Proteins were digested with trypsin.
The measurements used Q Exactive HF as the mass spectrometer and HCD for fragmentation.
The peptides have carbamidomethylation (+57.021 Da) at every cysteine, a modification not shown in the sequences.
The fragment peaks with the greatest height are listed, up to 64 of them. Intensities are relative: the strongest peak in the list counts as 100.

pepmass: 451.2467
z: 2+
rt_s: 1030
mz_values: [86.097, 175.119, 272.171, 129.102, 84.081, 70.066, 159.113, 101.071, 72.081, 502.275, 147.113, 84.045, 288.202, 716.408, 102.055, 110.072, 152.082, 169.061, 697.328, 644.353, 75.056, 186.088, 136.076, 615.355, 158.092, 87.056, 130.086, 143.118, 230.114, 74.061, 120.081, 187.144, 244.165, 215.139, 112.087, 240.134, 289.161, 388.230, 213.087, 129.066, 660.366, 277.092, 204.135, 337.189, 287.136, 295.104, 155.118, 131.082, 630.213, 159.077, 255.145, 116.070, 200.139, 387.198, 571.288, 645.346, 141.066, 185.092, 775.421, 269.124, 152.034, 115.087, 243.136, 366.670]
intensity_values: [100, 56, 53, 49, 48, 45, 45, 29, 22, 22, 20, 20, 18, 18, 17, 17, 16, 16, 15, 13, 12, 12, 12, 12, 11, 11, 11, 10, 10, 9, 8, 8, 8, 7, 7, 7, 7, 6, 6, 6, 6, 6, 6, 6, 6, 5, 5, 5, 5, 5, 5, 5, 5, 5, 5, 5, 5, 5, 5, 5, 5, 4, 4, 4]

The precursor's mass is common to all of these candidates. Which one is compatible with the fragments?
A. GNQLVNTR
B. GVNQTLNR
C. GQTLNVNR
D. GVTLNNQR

Choice C (GQTLNVNR). Series b and y, matched ions: 1 for A, 2 for B, 8 for C and 2 for D.

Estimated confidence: firm
Assignments: 72.08 imm(V), 74.06 imm(T), 84.05 imm(Q-NH3), 86.10 imm(L/I), 87.06 imm(N), 101.07 imm(Q), 112.09 imm(R-NH3), 158.09 a2+, 169.06 b2-NH3+, 175.12 y1+, 186.09 b2+, 269.12 b3-H2O+, 287.14 b3+, 289.16 y2+, 388.23 y3+, 502.28 y4+, 615.36 y5+, 716.41 y6+